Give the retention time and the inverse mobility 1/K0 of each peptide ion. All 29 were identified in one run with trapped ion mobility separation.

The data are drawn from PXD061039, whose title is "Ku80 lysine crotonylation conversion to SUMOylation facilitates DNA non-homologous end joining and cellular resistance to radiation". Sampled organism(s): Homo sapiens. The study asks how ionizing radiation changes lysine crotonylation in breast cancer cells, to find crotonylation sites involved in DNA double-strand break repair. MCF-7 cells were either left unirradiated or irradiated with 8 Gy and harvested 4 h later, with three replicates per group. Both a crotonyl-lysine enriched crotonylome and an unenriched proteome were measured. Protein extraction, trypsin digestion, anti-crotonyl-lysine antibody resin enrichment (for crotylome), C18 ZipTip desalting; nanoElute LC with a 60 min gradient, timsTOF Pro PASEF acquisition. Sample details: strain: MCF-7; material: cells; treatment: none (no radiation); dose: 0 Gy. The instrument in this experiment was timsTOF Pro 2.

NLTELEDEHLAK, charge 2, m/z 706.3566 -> 1/K0 1.026, RT 22.5 min
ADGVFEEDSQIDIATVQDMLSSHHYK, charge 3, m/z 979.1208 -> 1/K0 0.991, RT 69.5 min
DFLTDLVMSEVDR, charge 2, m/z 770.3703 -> 1/K0 1.034, RT 84.5 min
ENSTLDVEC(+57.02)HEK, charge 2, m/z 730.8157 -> 1/K0 1.014, RT 6.9 min
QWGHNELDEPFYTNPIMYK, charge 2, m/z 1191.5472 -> 1/K0 1.277, RT 56.3 min
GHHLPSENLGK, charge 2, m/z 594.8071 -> 1/K0 0.912, RT 5.4 min
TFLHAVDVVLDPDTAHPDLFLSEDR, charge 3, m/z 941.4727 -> 1/K0 1.038, RT 75.1 min
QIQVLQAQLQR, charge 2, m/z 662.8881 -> 1/K0 0.992, RT 30.9 min
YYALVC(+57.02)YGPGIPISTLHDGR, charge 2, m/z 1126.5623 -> 1/K0 1.266, RT 59.2 min
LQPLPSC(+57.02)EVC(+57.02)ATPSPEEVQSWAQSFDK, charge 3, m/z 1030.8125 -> 1/K0 1.062, RT 75.2 min
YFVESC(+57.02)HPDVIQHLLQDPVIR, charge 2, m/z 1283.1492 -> 1/K0 1.336, RT 64.0 min
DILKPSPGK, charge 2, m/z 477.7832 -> 1/K0 0.855, RT 7.5 min
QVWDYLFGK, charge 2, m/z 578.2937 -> 1/K0 0.898, RT 63.8 min
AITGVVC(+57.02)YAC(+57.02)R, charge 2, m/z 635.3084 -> 1/K0 0.953, RT 25.3 min
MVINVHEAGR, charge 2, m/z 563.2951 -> 1/K0 0.914, RT 11.0 min
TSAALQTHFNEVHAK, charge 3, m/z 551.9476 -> 1/K0 0.830, RT 10.1 min
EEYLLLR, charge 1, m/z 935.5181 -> 1/K0 1.215, RT 36.0 min
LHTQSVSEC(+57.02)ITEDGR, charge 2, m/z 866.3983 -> 1/K0 1.085, RT 12.9 min
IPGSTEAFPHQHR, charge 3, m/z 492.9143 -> 1/K0 0.813, RT 7.3 min
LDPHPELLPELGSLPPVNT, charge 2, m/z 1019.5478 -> 1/K0 1.198, RT 76.4 min
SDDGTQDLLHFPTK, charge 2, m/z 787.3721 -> 1/K0 1.086, RT 38.5 min
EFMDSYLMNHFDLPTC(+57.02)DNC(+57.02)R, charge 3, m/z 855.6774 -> 1/K0 0.948, RT 67.2 min
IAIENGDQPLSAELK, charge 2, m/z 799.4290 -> 1/K0 1.063, RT 40.0 min
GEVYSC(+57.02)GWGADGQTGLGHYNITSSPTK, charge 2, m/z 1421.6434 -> 1/K0 1.341, RT 41.1 min
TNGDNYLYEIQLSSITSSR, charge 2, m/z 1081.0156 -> 1/K0 1.215, RT 65.1 min
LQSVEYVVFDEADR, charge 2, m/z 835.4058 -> 1/K0 1.066, RT 51.8 min
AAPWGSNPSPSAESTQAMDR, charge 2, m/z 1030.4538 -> 1/K0 1.169, RT 28.1 min
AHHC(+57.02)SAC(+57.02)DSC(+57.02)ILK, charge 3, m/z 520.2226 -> 1/K0 0.779, RT 4.2 min
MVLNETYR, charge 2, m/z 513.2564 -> 1/K0 0.866, RT 16.5 min